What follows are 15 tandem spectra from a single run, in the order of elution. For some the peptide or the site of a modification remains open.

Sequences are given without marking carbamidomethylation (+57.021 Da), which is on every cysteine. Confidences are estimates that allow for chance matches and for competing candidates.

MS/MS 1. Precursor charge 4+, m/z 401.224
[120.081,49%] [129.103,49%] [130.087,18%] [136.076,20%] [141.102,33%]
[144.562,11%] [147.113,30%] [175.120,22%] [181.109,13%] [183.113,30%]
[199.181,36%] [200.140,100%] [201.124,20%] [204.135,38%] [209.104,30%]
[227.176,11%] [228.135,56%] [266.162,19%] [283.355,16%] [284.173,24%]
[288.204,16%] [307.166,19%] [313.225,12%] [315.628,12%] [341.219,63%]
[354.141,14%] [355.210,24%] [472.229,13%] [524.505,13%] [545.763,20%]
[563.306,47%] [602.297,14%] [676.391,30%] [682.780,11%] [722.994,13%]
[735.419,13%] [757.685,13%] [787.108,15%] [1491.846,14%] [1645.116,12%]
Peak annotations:
mz,ion
147.113,y1 +K
284.173,y2 +H
355.210,y3 +A
563.306,y5 +AH
676.391,y6 +L
228.135,b2 +NI
341.219,b3 +L
129.103,y1-H2O
130.087,y1-NH3
266.162,y2-H2O
735.419,y13-H2O++
200.140,a2
313.225,a3
181.109,int(AH-CO)
199.181,int(IL-CO)
209.104,int(AH)
227.176,int(IL)
Rank 1: NILLTNEQLAHAHK [confident]

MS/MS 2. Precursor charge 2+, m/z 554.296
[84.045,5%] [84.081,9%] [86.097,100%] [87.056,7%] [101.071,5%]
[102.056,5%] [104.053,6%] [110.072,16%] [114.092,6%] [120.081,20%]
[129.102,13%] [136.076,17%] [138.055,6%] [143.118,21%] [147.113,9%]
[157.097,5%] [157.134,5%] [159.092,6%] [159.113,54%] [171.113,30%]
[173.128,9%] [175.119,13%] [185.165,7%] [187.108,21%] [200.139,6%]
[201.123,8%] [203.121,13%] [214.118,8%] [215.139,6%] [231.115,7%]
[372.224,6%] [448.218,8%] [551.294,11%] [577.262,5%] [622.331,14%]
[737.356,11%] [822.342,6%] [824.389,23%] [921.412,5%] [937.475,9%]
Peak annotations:
mz,ion
175.119,y1 +R
551.294,y4 +FTQ
622.331,y5 +A
737.356,y6 +D
824.389,y7 +S
937.475,y8 +L
171.113,b2 +VA
143.118,a2
173.128,int(LS-CO)
201.123,int(LS)
84.045,immonium Q-NH3
86.097,immonium L/I
101.071,immonium Q
120.081,immonium F
Rank 1: VALSDAFTQR [probable]
Probable second peptide in the scan: SVVNMEWDK/2 at m/z 554.26, with y1 147.113, b2 187.108, y3 448.218, y4 577.262, y6 822.342, y7 921.412

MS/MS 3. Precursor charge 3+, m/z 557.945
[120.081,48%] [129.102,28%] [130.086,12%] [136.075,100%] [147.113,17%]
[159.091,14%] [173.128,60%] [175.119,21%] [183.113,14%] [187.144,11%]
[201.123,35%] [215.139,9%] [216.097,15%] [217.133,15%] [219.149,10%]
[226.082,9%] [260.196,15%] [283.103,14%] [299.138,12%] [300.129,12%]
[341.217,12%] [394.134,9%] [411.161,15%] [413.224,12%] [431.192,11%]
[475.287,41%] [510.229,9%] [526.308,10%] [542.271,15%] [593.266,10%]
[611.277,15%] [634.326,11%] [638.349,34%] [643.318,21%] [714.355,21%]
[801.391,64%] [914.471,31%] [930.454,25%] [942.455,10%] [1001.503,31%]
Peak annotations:
mz,ion
147.113,y1 +K
260.196,y2 +L
475.287,y4 +SQ
638.349,y5 +Y
930.454,y7 +EY
129.102,y1-H2O
130.086,y1-NH3
226.082,b2-H2O
283.103,b3-H2O
411.161,b4-H2O
510.229,b5-H2O
611.277,b6-H2O
216.097,a2
300.129,int(NGQ)
136.075,immonium Y
Rank 1: ENGQVTIEYYSQLK [probable]

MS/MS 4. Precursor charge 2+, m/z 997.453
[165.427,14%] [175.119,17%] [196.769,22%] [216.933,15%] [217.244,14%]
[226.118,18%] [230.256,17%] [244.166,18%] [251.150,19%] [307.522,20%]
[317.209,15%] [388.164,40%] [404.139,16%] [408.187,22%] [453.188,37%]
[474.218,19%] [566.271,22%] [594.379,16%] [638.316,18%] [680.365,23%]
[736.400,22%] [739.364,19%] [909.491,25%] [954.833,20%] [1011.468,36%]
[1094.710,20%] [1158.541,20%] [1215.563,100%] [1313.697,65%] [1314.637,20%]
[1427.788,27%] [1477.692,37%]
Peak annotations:
mz,ion
638.316,y5
739.364,y6 +T
1011.468,y9 +SNA
1158.541,y10 +F
1215.563,y11 +G
1314.637,y12 +V
1477.692,y13 +Y
388.164,b4
474.218,y4-NH3
Rank 1: MAGQEYVGFSNATFQSEK [probable]

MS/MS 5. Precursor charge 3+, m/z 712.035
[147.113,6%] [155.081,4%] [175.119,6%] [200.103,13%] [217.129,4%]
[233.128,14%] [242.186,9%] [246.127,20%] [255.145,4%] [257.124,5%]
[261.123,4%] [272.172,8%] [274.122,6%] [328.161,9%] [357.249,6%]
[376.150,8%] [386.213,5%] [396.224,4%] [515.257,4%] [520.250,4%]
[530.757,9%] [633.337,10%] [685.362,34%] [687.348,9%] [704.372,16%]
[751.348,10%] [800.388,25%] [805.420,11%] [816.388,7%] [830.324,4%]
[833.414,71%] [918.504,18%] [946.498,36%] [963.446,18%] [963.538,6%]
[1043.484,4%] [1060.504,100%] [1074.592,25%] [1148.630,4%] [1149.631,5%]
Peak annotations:
mz,ion
175.119,y1 +R
272.172,y2 +P
386.213,y3 +N
515.257,y4 +E
685.362,y6 +GL
800.388,y7 +D
963.446,y8 +Y
1060.504,y9 +P
530.757,y9++
520.250,b4
633.337,b5 +L
704.372,b6 +A
833.414,b7 +E
946.498,b8 +L
1074.592,b9 +K
255.145,y2-NH3
1043.484,y9-NH3
687.348,b6-NH3
816.388,b7-NH3
805.420,a7
918.504,a8
233.128,int(PY-CO)
242.186,int(LK)
261.123,int(PY)
376.150,int(PYD)
Rank 1: RDFTLAELKPYDGLENPR [confident]

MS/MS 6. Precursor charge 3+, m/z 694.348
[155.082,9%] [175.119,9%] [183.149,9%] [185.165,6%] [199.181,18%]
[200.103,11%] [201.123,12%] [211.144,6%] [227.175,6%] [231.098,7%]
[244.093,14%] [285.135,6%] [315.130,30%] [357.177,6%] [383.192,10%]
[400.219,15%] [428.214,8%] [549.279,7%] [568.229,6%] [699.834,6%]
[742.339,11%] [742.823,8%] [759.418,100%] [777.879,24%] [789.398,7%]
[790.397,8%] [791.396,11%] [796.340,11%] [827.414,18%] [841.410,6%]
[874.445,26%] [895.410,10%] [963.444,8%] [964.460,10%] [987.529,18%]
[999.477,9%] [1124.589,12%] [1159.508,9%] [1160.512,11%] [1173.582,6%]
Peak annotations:
mz,ion
175.119,y1 +R
549.279,y4 +TCI
759.418,y6 +PL
874.445,y7 +D
987.529,y8 +L
1124.589,y9 +H
699.834,y11++ +NC
777.879,y13++ +GV
827.414,y14++ +V
200.103,b3 +AGA
315.130,b4 +D
428.214,b5 +I
400.219,a5
183.149,int(PL-CO)
211.144,int(PL)
244.093,int(GAD)
357.177,int(GADI)
Rank 1: AGADIVGVNCHLDPLTCIR [confident]

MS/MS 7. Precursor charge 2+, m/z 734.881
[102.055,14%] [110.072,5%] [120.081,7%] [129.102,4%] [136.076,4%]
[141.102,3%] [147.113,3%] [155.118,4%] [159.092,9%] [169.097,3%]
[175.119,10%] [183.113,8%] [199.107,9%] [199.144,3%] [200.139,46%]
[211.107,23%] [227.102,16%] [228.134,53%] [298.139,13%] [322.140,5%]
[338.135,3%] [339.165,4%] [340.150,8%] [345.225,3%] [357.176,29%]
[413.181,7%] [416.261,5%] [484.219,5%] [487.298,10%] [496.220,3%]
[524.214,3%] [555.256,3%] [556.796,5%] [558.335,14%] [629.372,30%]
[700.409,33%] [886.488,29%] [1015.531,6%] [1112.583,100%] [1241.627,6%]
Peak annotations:
mz,ion
175.119,y1 +R
345.225,y3 +AV
416.261,y4 +A
487.298,y5 +A
558.335,y6 +A
629.372,y7 +A
700.409,y8 +A
886.488,y9 +W
1015.531,y10 +E
1112.583,y11 +P
556.796,y11++
1241.627,y12 +E
228.134,b2 +NL
357.176,b3 +E
211.107,b2-NH3
339.165,b3-H2O
340.150,b3-NH3
200.139,a2
199.107,int(EP-CO)
227.102,int(EP)
413.181,int(PEW)
484.219,int(PEWA)
555.256,int(PEWAA)
102.055,immonium E
159.092,immonium W
Rank 1: NLEPEWAAAAAAVR [confident]

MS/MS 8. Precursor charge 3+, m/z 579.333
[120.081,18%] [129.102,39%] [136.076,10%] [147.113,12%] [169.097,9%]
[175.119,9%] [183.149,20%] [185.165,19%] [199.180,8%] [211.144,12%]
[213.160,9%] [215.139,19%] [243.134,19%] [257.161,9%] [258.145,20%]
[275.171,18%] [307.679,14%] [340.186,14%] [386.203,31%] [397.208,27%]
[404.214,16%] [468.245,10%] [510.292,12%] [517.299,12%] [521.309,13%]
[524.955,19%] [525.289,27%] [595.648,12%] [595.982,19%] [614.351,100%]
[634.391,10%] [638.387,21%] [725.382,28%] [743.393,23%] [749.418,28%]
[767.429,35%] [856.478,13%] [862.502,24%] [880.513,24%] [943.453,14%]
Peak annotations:
mz,ion
147.113,y1 +K
275.171,y2 +Q
404.214,y3 +E
517.299,y4 +I
614.351,y5 +P
307.679,y5++
743.393,y6 +E
856.478,y7 +L
243.134,b2 +EI
767.429,b7
880.513,b8 +L
129.102,y1-H2O
257.161,y2-H2O
258.145,y2-NH3
386.203,y3-H2O
725.382,y6-H2O
521.309,b5-H2O
634.391,b6-H2O
749.418,b7-H2O
862.502,b8-H2O
215.139,a2
169.097,int(PA)
183.149,int(PI-CO)
211.144,int(PI)
340.186,int(LEP)
397.208,int(PALD)
468.245,int(PIEQ)
510.292,int(PALDL)
Rank 1: EIKPALDLLEPIEQK [confident]

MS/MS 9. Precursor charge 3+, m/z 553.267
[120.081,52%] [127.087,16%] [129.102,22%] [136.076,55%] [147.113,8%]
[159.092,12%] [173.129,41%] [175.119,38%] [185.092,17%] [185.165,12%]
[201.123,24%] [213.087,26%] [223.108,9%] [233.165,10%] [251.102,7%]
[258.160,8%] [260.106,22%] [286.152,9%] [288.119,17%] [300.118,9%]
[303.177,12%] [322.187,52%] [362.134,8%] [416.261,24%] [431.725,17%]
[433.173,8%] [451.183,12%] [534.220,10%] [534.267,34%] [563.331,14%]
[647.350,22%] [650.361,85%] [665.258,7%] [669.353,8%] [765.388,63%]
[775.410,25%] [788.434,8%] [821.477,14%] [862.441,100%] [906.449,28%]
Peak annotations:
mz,ion
175.119,y1 +R
303.177,y2 +Q
416.261,y3 +I
563.331,y4 +F
650.361,y5 +S
765.388,y6 +D
862.441,y7 +P
431.725,y7++
251.102,b2 +YS
451.183,b4 +EA
286.152,y2-NH3
362.134,b3-H2O
433.173,b4-H2O
665.258,b6-H2O
223.108,a2
185.092,int(PD-CO)
213.087,int(PD)
288.119,int(SEA)
300.118,int(PDS)
120.081,immonium F
136.076,immonium Y
Rank 1: YSEAMTLPDSFIQR [confident]

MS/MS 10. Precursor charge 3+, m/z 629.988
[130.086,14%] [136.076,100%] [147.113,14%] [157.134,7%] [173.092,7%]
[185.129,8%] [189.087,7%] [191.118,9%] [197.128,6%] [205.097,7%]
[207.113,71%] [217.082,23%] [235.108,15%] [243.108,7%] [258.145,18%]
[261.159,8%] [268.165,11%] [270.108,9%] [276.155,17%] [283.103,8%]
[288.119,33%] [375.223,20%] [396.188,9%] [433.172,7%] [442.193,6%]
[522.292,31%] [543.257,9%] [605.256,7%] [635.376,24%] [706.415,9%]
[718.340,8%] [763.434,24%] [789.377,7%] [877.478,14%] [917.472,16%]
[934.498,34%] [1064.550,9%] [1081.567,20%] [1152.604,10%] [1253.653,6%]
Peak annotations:
mz,ion
147.113,y1 +K
276.155,y2 +E
375.223,y3 +V
522.292,y4 +F
635.376,y5 +L
706.415,y6 +A
763.434,y7 +G
877.478,y8 +N
934.498,y9 +G
1081.567,y10 +F
1152.604,y11 +A
1253.653,y12 +T
235.108,b2 +AY
130.086,y1-NH3
258.145,y2-H2O
917.472,y9-NH3
1064.550,y10-NH3
433.172,b4-H2O
718.340,b7-H2O
789.377,b8-H2O
207.113,a2
157.134,int(AL-CO)
173.092,int(TA)
185.129,int(AL)
189.087,int(SE-CO)
205.097,int(FG)
217.082,int(SE)
243.108,int(NGA)
261.159,int(LF)
270.108,int(SEA-H2O)
288.119,int(SEA)
136.076,immonium Y
Rank 1: AYSEALTAFGNGALFVEK [confident]

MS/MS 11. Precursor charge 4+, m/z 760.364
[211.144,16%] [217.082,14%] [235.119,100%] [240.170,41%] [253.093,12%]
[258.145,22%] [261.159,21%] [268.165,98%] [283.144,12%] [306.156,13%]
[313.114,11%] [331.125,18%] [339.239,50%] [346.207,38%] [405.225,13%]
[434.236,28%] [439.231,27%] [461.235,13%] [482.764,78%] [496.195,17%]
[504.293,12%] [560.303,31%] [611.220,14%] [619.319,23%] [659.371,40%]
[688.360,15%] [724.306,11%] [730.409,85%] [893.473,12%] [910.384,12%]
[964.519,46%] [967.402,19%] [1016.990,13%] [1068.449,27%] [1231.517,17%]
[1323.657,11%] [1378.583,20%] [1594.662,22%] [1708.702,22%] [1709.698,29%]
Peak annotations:
mz,ion
346.207,y3 +AQK
461.235,y4 +D
560.303,y5 +V
659.371,y6 +V
730.409,y7 +A
434.236,y8++ +H
964.519,y9 +P
482.764,y9++
268.165,b3 +GPL
258.145,y2-NH3
240.170,a3
211.144,int(PL)
217.082,int(SE)
235.119,int(PH)
253.093,int(DH)
306.156,int(PHA)
313.114,int(NSE-H2O)
331.125,int(NSE)
405.225,int(PHAV)
496.195,int(DHWG)
504.293,int(PHAVV)
619.319,int(PHAVVD)
Rank 1: GPLVNSEFYTGWLDHWGDPHAVVDAQK [probable]

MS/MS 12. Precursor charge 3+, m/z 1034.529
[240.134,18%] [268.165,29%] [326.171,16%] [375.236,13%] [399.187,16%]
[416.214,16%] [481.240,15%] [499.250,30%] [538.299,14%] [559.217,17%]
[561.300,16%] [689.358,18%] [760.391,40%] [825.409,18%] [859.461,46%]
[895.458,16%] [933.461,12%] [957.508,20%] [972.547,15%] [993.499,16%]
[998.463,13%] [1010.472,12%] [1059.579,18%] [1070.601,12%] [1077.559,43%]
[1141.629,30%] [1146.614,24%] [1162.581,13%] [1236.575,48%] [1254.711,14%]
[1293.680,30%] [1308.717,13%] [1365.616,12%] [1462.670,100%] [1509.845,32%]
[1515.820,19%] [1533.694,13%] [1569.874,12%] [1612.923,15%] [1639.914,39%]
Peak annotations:
mz,ion
538.299,y4
895.458,y7 +LED
1010.472,y8 +D
1236.575,y10 +PE
1365.616,y11 +E
1462.670,y12 +P
1533.694,y13 +A
268.165,b3 +PAV
1308.717,b13
1639.914,b16 +FLA
Rank 1: PAVLTSRPQTGLSFLAPEPEDLEDLYSR [probable]

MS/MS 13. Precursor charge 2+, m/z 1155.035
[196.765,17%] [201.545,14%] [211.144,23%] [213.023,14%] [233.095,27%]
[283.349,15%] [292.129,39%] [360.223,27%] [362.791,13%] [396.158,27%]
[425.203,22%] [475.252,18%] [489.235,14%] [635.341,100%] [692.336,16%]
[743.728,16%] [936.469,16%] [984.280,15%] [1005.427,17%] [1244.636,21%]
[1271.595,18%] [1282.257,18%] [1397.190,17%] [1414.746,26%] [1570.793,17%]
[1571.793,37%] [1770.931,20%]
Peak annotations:
mz,ion
425.203,y3 +YDK
635.341,y5 +PL
1570.793,y13
292.129,b2 +YQ
489.235,int(PLYD)
692.336,int(PINGYF)
Rank 1: YQTDCAPINGYFMIPLYDK [possible]

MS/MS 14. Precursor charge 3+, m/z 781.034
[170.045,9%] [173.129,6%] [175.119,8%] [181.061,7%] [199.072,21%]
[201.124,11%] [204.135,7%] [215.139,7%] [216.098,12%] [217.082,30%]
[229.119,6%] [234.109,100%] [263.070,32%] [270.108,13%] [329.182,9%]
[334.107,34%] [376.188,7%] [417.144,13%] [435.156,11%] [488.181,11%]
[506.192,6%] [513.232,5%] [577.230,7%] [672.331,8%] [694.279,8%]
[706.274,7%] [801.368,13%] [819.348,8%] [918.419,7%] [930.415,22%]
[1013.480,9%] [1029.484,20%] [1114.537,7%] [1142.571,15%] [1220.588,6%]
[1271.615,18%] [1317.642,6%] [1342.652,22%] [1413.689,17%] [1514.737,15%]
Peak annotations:
mz,ion
234.109,y2 +SQ
263.070,b2 +M[+15.9949]D
334.107,b3 +A
435.156,b4 +T
506.192,b5 +A
577.230,b6 +A
706.274,b7 +E
918.419,b9 +LV
216.098,y2-H2O
217.082,y2-NH3
329.182,y3-H2O
199.072,b2-CH4SO
270.108,b3-CH4SO
417.144,b4-H2O
488.181,b5-H2O
513.232,b6-CH4SO
801.368,b15-H2O++
173.129,int(LS-CO)
201.124,int(LS)
229.119,int(VE)
376.188,int(LDF)
Rank 1: M[+15.9949]DATAAELVEERDTALDFLSQ [probable]

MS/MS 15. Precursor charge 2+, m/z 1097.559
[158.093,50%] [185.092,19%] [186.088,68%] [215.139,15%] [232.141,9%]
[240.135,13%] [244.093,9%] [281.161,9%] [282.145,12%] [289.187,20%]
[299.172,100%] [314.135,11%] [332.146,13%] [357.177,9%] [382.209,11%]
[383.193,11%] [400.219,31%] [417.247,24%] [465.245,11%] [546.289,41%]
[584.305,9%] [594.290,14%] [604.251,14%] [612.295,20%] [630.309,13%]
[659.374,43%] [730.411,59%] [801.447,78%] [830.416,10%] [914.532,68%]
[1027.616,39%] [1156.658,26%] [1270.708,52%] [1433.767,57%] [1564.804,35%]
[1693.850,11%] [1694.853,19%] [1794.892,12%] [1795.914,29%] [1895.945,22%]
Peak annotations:
mz,ion
289.187,y3 +AAK
417.247,y4 +Q
546.289,y5 +E
659.374,y6 +L
730.411,y7 +A
801.447,y8 +A
914.532,y9 +I
1027.616,y10 +I
1156.658,y11 +E
1270.708,y12 +N
1433.767,y13 +Y
1564.804,y14 +M
1693.850,y15 +E
1794.892,y16 +T
1895.945,y17 +T
186.088,b2 +NA
299.172,b3 +I
400.219,b4 +T
630.309,b6 +TE
281.161,b3-H2O
282.145,b3-NH3
382.209,b4-H2O
383.193,b4-NH3
612.295,b6-H2O
158.093,a2
215.139,int(IT)
244.093,int(NE)
314.135,int(TTE-H2O)
332.146,int(TTE)
357.177,int(NEI)
1694.853,y15 isotope
Rank 1: NAITTEMYNEIIAALEQAAK [confident]

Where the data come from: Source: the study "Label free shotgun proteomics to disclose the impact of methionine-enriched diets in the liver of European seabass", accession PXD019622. The sample was obtained from Dicentrarchus labrax. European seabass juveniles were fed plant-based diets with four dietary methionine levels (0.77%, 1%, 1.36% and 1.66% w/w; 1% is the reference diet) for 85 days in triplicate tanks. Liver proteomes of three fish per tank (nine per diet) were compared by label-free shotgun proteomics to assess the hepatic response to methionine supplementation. Sample conditions: material: liver; time: 85 days of feeding. Proteolytic enzyme: trypsin. MS/MS acquired on Q Exactive.